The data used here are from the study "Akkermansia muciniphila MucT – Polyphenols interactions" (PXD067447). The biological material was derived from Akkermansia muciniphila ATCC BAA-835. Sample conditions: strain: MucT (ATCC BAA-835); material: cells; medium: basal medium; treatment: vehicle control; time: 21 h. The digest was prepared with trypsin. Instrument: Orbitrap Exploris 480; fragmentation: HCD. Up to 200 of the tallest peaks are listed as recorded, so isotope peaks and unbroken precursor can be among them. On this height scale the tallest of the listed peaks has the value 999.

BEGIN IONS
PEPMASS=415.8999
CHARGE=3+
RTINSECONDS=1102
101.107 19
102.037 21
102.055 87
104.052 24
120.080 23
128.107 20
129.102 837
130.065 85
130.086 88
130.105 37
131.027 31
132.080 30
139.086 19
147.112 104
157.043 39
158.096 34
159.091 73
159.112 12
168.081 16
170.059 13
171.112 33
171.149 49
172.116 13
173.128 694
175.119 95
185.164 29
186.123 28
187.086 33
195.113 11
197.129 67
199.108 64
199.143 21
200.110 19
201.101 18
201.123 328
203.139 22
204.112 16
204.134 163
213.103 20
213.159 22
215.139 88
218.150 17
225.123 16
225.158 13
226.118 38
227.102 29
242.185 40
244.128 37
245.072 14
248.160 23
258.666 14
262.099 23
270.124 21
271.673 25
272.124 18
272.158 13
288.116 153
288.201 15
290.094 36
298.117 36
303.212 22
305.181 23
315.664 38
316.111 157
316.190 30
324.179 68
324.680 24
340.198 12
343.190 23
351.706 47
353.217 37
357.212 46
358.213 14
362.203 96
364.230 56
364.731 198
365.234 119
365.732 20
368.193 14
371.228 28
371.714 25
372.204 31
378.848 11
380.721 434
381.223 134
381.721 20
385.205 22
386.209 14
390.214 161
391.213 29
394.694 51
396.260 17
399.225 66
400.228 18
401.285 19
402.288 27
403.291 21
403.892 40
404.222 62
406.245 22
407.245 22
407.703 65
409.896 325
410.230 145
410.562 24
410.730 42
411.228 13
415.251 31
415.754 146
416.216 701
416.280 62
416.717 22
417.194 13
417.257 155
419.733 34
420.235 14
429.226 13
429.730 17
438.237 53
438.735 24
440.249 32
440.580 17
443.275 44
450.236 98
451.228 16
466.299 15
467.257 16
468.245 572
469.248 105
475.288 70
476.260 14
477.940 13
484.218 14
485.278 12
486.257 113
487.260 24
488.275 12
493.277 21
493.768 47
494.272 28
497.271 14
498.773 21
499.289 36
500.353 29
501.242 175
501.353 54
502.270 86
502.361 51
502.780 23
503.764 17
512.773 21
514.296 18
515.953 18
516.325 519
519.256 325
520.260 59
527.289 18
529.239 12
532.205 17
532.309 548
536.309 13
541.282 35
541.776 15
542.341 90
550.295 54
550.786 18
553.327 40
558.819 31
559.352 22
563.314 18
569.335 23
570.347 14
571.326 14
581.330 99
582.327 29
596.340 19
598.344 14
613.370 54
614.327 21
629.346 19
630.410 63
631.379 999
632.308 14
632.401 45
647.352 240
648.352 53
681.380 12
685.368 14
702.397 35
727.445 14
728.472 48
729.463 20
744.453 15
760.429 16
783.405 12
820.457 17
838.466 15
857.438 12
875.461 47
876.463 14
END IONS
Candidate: ELKDLKEWGK
Estimated probability: 99%
Chemical formula: C57H92N14O17 | Bonds covered: 8 of 9 | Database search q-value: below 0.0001 | Protein match: ABC transporter permease (Amuc_0182, B2ULY2) | Protein positions: 201-210
Interpreted peaks: 147.112 is y1 | 204.134 is y2 | 390.214 is y3 | 519.256 is y4 | 647.352 is y5 | 324.179 is y5^2 | 760.429 is y6 | 380.721 is y6^2 | 875.461 is y7 | 438.237 is y7^2 | 558.819 is y9^2 | 371.228 is b3 | 486.257 is b4 | 550.295 is b9^2 | 129.102 is y1-18 | 130.086 is y1-17 | 186.123 is y2-18 | 501.242 is y4-18 | 629.346 is y5-18 | 315.664 is y5-17^2 | 371.714 is y6-18^2 | 372.204 is y6-17^2 | 429.226 is y7-18^2 | 493.277 is y8-18^2 | 493.768 is y8-17^2 | 225.123 is b2-18 | 353.217 is b3-18 | 468.245 is b4-18 | 581.330 is b5-18 | 838.466 is b7-18 | 419.733 is b7-18^2 | 512.773 is b8-18^2 | 541.282 is b9-18^2 | 541.776 is b9-17^2 | 102.055 is a1 | 215.139 is a2 | 409.896 is parent-18^3 | 101.107 is Imm-K | 159.091 is Imm-W | 130.105 is y1-18 13C | 324.680 is y5^2 13C | 381.223 is y6^2 13C | 381.721 is y6^2 13C2 | 410.230 is parent-18^3 13C | 410.562 is parent-18^3 13C2 | 420.235 is b7-18^2 13C | 438.735 is y7^2 13C | 469.248 is b4-18 13C | 487.260 is b4 13C | 494.272 is y8-17^2 13C | 520.260 is y4 13C | 648.352 is y5 13C | 876.463 is y7 13C
Probably mixed in: SLVGLGGTK (2+, m/z 416.25): 201.123 is b2 | 248.160 is y2 | 305.181 is y3 | 357.212 is b4 | 362.203 is y4 | 475.288 is y5 | 532.309 is y6 | 631.379 is y7